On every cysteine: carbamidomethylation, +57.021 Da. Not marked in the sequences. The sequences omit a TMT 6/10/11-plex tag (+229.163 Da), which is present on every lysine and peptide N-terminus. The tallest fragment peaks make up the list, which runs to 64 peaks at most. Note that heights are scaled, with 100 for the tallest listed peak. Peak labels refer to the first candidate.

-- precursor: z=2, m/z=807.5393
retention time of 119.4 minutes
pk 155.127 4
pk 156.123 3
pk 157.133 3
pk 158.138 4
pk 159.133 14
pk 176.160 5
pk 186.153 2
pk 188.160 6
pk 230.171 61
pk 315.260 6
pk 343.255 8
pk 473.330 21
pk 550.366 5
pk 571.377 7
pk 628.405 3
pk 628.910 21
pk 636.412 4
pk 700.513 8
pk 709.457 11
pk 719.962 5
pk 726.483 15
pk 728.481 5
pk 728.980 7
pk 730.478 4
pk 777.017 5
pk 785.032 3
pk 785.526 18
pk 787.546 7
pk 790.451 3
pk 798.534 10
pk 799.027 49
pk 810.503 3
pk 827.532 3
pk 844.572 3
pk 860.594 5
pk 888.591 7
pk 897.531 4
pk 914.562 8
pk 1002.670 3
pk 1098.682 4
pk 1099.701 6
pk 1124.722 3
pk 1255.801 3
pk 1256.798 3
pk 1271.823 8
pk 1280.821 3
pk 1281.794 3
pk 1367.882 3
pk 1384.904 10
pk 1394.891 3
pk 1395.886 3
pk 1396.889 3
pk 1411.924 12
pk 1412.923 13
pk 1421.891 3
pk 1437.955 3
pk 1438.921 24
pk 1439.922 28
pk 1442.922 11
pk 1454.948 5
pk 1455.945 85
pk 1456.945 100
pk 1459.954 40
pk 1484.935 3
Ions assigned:
y2 473.330
y4 726.483
y5 827.532
y6 914.562
y7 1271.823
y7++ 636.412
b1 343.255
b2 700.513
b3 787.546
b4 888.591
b6++ 571.377
y4-NH3 709.457
y5-NH3 810.503
y6-NH3 897.531
b6-NH3 1124.722
a1 315.260
a4 860.594
p-H2O++ 798.534
p-NH3++ 799.027
cleaved tag 230.171
Leading candidate: LKSTPRPK
Certainty: confident, 98%
Not ruled out: -
Cleavages seen: 5 of 7
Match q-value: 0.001
Organism: Mus musculus
Observed mass: 1613.064 Da
Stretches of unproven order: P5-R6, P7-K8

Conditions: This sample is of Mus musculus origin. Sample conditions: strain: C3H/10T1/2; material: cell lysate; extract: 4xS1m aptamer RNA pulldown, RNase A eluate. Protease for the digest: trypsin. Data were collected with HCD fragmentation on LTQ Orbitrap Elite.